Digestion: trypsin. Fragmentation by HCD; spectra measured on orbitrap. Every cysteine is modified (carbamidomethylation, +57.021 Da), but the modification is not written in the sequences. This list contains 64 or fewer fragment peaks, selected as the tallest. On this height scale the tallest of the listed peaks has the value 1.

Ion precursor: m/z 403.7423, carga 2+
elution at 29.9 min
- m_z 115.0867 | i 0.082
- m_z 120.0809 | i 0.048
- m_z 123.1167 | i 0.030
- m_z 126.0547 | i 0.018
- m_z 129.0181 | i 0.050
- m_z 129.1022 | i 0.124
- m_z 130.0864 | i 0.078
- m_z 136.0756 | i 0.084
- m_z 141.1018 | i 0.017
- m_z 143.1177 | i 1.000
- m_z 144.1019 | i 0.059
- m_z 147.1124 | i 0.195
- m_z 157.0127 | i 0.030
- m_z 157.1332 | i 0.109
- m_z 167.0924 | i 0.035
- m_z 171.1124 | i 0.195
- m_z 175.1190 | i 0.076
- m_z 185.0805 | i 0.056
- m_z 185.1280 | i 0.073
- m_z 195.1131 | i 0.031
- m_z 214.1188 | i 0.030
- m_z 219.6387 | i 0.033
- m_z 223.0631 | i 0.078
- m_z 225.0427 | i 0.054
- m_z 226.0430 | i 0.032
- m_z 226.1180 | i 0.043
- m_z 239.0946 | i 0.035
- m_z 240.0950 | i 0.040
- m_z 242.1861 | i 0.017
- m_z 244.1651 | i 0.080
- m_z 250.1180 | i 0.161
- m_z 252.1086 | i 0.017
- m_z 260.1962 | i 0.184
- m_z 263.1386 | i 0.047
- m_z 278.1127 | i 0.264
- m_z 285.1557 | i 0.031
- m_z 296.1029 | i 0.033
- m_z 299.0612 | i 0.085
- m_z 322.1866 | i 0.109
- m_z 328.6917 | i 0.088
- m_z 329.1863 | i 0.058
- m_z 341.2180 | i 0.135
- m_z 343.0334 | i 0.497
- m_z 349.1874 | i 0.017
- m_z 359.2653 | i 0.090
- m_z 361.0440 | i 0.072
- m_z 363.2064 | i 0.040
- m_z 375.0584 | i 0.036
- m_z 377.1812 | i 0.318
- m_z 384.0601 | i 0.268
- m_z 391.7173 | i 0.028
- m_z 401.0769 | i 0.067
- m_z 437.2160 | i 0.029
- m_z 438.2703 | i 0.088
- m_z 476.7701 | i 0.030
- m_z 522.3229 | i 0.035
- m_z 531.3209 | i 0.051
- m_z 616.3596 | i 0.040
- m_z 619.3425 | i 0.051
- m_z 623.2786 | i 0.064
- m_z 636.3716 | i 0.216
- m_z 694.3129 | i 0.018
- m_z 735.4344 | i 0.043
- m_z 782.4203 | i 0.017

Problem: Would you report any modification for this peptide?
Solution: No, nothing to report.

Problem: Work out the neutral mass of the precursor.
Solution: By the relation M = (m/z − 1.00728) × 2, M is 805.470 Da.

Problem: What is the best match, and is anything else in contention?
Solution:
#1 AVNYVIK, almost certain

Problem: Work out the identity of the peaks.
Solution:
* 129.1022 = y1-H2O
* 130.0864 = y1-NH3
* 136.0756 = imm Y
* 143.1177 = a2
* 147.1124 = y1
* 171.1124 = b2
* 242.1861 = y2-H2O
* 260.1962 = y2
* 285.1557 = b3
* 359.2653 = y3
* 377.1812 = int(VNY)
* 522.3229 = y4
* 619.3425 = y5-NH3
* 636.3716 = y5
* 735.4344 = y6